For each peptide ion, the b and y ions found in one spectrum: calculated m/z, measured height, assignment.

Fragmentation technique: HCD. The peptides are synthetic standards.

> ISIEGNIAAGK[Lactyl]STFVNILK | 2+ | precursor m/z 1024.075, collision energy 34
147.113 ... 39 "y1"
201.123 ... 97 "b2"
260.197 ... 56 "y2"
314.207 ... 43 "b3"
373.281 ... 20 "y3"
443.250 ... 24 "b4"
487.324 ... 96 "y4"
586.392 ... 39 "y5"
614.314 ... 47 "b6"
727.398 ... 18 "b7"
733.461 ... 17 "y6"
834.508 ... 23 "y7"
921.540 ... 62 "y8"
1121.656 ... 27 "y9"
1178.678 ... 82 "y10"
1249.715 ... 70 "y11"
1320.752 ... 100 "y12"
1433.836 ... 18 "y13"
1547.879 ... 12 "y14"
1604.901 ... 15 "y15"

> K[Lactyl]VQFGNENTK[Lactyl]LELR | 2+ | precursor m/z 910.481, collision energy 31
175.119 ... 52 "y1"
288.203 ... 50 "y2"
300.192 ... 100 "b2"
417.246 ... 45 "y3"
428.250 ... 80 "b3"
438.217 ... 3 "b7^2+"
473.272 ... 1 "y7^2+"
530.330 ... 32 "y4"
575.319 ... 10 "b4"
632.340 ... 5 "b5"
696.859 ... 1 "y11^2+"
730.446 ... 15 "y5"
746.383 ... 1 "b6"
760.889 ... 2 "y12^2+"
831.493 ... 18 "y6"
875.426 ... 6 "b7"
945.536 ... 43 "y7"
1074.579 ... 21 "y8"
1090.516 ... 5 "b9"
1188.622 ... 21 "y9"
1245.643 ... 94 "y10"
1392.712 ... 70 "y11"
1520.770 ... 52 "y12"
1619.839 ... 6 "y13"

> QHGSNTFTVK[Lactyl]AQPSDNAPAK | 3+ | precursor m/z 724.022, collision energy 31
147.113 ... 7 "y1"
218.150 ... 6 "y2"
266.125 ... 5 "b2"
315.203 ... 52 "y3"
323.146 ... 2 "b3"
386.240 ... 7 "y4"
386.672 ... 2 "b7^2+"
437.196 ... 1 "b8^2+"
464.230 ... 2 "y9^2+"
500.283 ... 9 "y5"
615.310 ... 6 "y6"
702.342 ... 13 "y7"
772.337 ... 9 "b7"
773.399 ... 4 "y14^2+"
799.394 ... 100 "y8"
873.385 ... 10 "b8"
927.453 ... 9 "y9"
928.432 ... 7 "b17^2+"
972.453 ... 38 "b9"
998.490 ... 31 "y10"
1172.569 ... 6 "b10"
1198.606 ... 10 "y11"
1243.607 ... 8 "b11"

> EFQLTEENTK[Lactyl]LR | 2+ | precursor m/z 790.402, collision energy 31
175.119 ... 70 "y1"
277.118 ... 23 "b2"
288.203 ... 17 "y2"
405.177 ... 47 "b3"
481.251 ... 1 "y7^2+"
488.319 ... 13 "y3"
518.261 ... 9 "b4"
531.775 ... 2 "y8^2+"
589.367 ... 12 "y4"
619.309 ... 2 "b5"
703.410 ... 30 "y5"
748.351 ... 1 "b6"
832.452 ... 36 "y6"
877.394 ... 1 "b7"
961.495 ... 68 "y7"
991.437 ... 1 "b8"
1062.543 ... 100 "y8"
1175.627 ... 44 "y9"
1292.600 ... 4 "b10"
1303.685 ... 7 "y10"

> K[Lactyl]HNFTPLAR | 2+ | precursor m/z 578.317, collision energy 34
175.119 ... 12 "y1"
228.650 ... 1 "y4^2+"
246.156 ... 3 "y2"
338.182 ... 74 "b2"
359.240 ... 1 "y3"
399.201 ... 1 "b6^2+"
452.225 ... 10 "b3"
456.293 ... 19 "y4"
478.259 ... 40 "y8^2+"
557.341 ... 14 "y5"
599.294 ... 3 "b4"
700.341 ... 3 "b5"
704.409 ... 32 "y6"
818.452 ... 100 "y7"
910.478 ... 1 "b7"
955.511 ... 8 "y8"
981.515 ... 1 "b8"

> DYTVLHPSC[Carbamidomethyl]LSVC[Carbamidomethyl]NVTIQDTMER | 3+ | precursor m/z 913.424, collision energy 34
175.119 ... 33 "y1"
279.098 ... 7 "b2"
304.162 ... 6 "y2"
380.145 ... 13 "b3"
435.202 ... 6 "y3"
536.250 ... 27 "y4"
537.240 ... 4 "b9^2+"
592.298 ... 6 "b5"
651.277 ... 19 "y5"
729.357 ... 19 "b6"
779.335 ... 49 "y6"
892.419 ... 40 "y7"
993.467 ... 100 "y8"
1073.472 ... 6 "b9"
1092.535 ... 15 "y9"
1186.556 ... 13 "b10"
1206.578 ... 19 "y10"
1273.588 ... 19 "b11"
1366.609 ... 19 "y11"
1372.657 ... 11 "b12"
1532.687 ... 6 "b13"

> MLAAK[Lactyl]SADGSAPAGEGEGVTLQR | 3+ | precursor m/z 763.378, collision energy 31
175.119 ... 82 "y1"
245.132 ... 20 "b2"
303.178 ... 38 "y2"
316.169 ... 24 "b3"
416.262 ... 33 "y3"
430.235 ... 2 "y8^2+"
459.223 ... 29 "b9^2+"
502.740 ... 11 "b10^2+"
517.309 ... 48 "y4"
558.786 ... 9 "y11^2+"
587.322 ... 33 "b5"
607.312 ... 100 "y12^2+"
673.399 ... 72 "y6"
674.354 ... 4 "b6"
686.347 ... 11 "y14^2+"
745.391 ... 41 "b7"
802.442 ... 18 "y7"
859.463 ... 35 "y8"
860.418 ... 11 "b8"
988.506 ... 16 "y9"
1004.472 ... 35 "b10"
1045.527 ... 29 "y10"
1057.507 ... 23 "b22^2+"
1075.509 ... 7 "b11"
1116.564 ... 49 "y11"
1213.617 ... 39 "y12"
1429.663 ... 1 "b15"

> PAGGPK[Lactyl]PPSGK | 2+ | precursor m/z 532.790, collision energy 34
147.113 ... 3 "y1"
169.097 ... 21 "b2"
204.134 ... 5 "y2"
226.119 ... 9 "b3"
283.140 ... 10 "b4"
290.658 ... 1 "b6^2+"
291.166 ... 4 "y3"
339.184 ... 2 "b7^2+"
380.193 ... 2 "b5"
388.219 ... 9 "y4"
391.724 ... 8 "y7^2+"
420.235 ... 4 "y8^2+"
448.745 ... 2 "y9^2+"
484.264 ... 2 "y10^2+"
485.272 ... 100 "y5"
580.309 ... 14 "b6"
677.362 ... 2 "b7"
685.388 ... 3 "y6"
774.414 ... 1 "b8"
782.441 ... 11 "y7"
839.462 ... 8 "y8"
861.446 ... 1 "b9"
896.484 ... 37 "y9"
918.468 ... 1 "b10"
967.521 ... 29 "y10"

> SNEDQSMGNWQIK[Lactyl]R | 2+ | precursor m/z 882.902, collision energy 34
175.119 ... 40 "y1"
202.082 ... 47 "b2"
331.125 ... 17 "b3"
375.235 ... 43 "y2"
446.152 ... 14 "b4"
488.319 ... 31 "y3"
574.210 ... 5 "b5"
616.378 ... 30 "y4"
661.242 ... 5 "b6"
802.457 ... 29 "y5"
916.500 ... 18 "y6"
973.521 ... 100 "y7"
1104.562 ... 53 "y8"
1191.594 ... 76 "y9"
1319.652 ... 20 "y10"
1434.679 ... 21 "y11"
1563.722 ... 3 "y12"

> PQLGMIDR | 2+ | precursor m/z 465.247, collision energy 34
175.119 ... 54 "y1"
226.119 ... 60 "b2"
290.146 ... 7 "y2"
339.203 ... 6 "b3"
396.224 ... 2 "b4"
403.230 ... 8 "y3"
534.270 ... 5 "y4"
591.292 ... 59 "y5"
704.376 ... 100 "y6"
832.435 ... 44 "y7"

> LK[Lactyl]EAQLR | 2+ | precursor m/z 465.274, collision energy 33
175.119 ... 29 "y1"
288.203 ... 7 "y2"
314.207 ... 12 "b2"
321.676 ... 1 "b5^2+"
408.732 ... 8 "y6^2+"
416.262 ... 4 "y3"
443.250 ... 3 "b3"
487.299 ... 38 "y4"
616.341 ... 100 "y5"
642.346 ... 2 "b5"
816.457 ... 43 "y6"

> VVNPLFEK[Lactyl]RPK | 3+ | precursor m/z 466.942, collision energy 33
147.113 ... 4 "y1"
199.144 ... 21 "b2"
244.166 ... 9 "y2"
300.695 ... 2 "y4^2+"
313.187 ... 5 "b3"
365.216 ... 1 "y5^2+"
400.267 ... 7 "y3"
410.240 ... 1 "b4"
438.751 ... 14 "y6^2+"
495.293 ... 10 "y7^2+"
543.819 ... 60 "y8^2+"
600.383 ... 27 "y4"
600.840 ... 18 "y9^2+"
650.375 ... 3 "y10^2+"
729.425 ... 34 "y5"
799.435 ... 1 "b7"
876.494 ... 100 "y6"
989.578 ... 31 "y7"
999.551 ... 2 "b8"
1086.631 ... 18 "y8"

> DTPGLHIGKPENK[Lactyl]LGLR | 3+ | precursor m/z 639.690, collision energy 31
175.119 ... 57 "y1"
217.082 ... 26 "b2"
288.203 ... 11 "y2"
345.224 ... 19 "y3"
371.156 ... 15 "b4"
458.309 ... 12 "y4"
484.240 ... 4 "b5"
499.785 ... 50 "y8^2+"
563.833 ... 15 "y9^2+"
573.301 ... 3 "b11^2+"
592.343 ... 40 "y10^2+"
648.885 ... 40 "y11^2+"
658.425 ... 11 "y5"
717.415 ... 65 "y12^2+"
772.468 ... 21 "y6"
773.957 ... 7 "y13^2+"
786.923 ... 1 "b14^2+"
802.468 ... 30 "y14^2+"
850.994 ... 100 "y15^2+"
901.510 ... 23 "y7"
901.518 ... 23 "y16^2+"
998.563 ... 43 "y8"
1126.658 ... 1 "y9"
1183.679 ... 22 "y10"
1296.763 ... 13 "y11"